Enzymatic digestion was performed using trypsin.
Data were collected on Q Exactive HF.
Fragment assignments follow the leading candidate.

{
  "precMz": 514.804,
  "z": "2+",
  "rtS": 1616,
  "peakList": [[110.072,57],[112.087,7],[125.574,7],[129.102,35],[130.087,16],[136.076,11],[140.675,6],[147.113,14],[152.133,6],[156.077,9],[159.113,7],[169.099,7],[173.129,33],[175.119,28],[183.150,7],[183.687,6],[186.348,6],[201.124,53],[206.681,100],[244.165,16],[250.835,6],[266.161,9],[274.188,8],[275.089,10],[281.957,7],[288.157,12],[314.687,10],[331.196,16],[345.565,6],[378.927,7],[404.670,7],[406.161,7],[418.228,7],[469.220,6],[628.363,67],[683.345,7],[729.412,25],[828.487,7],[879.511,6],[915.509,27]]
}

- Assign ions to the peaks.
  147.113 -> y1, 244.165 -> y2, 331.196 -> y3, 418.228 -> y4, 266.161 -> y5 2+, 628.363 -> y6, 314.687 -> y6 2+, 729.412 -> y7, 828.487 -> y8, 915.509 -> y9, 201.124 -> b2, 129.102 -> y1-H2O, 130.087 -> y1-NH3, 173.129 -> a2, 288.157 -> SVT internal

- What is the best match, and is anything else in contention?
  ISVTPLSSPK
Assignment confidence: 0.99

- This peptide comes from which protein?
  CRISPR system Cmr subunit Cmr1-1 (cmr1-1, Q8U1S5), residues 74 to 83; number of other genes with the same peptide: 1.

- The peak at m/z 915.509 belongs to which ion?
  You are looking at y9 at m/z 915.509, which corresponds to the last 9 residues (SVTPLSSPK), charge 1+.